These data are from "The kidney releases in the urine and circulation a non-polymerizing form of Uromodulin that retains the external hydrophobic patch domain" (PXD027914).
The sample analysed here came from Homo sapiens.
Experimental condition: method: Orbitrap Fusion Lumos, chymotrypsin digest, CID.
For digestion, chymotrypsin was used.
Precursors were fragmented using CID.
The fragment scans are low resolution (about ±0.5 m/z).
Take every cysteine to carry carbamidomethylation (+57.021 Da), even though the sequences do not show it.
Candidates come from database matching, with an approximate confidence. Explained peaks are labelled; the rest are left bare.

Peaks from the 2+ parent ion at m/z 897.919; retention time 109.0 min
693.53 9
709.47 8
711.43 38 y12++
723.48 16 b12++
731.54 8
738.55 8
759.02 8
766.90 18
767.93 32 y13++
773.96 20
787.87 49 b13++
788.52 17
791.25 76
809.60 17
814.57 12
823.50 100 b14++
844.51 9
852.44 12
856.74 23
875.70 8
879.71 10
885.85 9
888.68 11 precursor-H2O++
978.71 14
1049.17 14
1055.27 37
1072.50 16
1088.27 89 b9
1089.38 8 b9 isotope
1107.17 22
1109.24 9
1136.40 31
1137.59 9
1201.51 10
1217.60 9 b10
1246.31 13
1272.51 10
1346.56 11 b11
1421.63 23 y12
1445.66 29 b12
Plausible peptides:
#1 FILPDQDKMEEVEAM [99%]
Theoretical neutral mass: 1793.8216 Da
Explained intensity: 48%
Protein match: Alpha-1-antichymotrypsin (SERPINA3, P01011)
Location: 276-290
Peptide ends: one end was not made by the enzyme